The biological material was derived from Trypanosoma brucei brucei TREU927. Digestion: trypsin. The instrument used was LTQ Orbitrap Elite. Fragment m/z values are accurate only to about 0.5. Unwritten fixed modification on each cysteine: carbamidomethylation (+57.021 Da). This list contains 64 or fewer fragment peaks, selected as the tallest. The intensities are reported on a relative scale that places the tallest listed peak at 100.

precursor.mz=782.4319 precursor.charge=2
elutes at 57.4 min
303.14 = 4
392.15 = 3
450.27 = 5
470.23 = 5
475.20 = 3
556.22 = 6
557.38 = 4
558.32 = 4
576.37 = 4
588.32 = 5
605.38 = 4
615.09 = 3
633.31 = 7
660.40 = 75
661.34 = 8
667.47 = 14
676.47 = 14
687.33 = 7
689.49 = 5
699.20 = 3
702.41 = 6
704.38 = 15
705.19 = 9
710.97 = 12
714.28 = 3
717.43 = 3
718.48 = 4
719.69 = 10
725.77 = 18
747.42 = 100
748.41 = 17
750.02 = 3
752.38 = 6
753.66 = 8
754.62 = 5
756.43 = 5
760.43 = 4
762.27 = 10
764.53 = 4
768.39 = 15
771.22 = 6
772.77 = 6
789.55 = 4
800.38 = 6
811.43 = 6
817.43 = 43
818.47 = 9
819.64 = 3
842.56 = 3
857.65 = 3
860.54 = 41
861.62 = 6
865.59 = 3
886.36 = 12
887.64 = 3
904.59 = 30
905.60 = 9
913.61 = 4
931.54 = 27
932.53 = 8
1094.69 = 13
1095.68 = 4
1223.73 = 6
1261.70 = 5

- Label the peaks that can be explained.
  303.14 → y3 +GAR
450.27 → y4 +F
660.40 → y6 +PL
747.42 → y7 +S
860.54 → y8 +L
931.54 → y9 +A
1094.69 → y10 +Y
1223.73 → y11 +E
470.23 → b4
633.31 → b5 +Y
704.38 → b6 +A
817.43 → b7 +L
904.59 → b8 +S
1261.70 → b11 +PLF
842.56 → y8-H2O
913.61 → y9-H2O
667.47 → y12-H2O²⁺
687.33 → b6-NH3
800.38 → b7-NH3
886.36 → b8-H2O
605.38 → a5
676.47 → y12²⁺ or a6
661.34 → y6 iso1
748.41 → y7 iso1
818.47 → b7 iso1
861.62 → y8 iso1
905.60 → b8 iso1
932.53 → y9 iso1
1095.68 → y10 iso1

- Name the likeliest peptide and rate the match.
  VLQEYALSPLFGAR
How sure: firm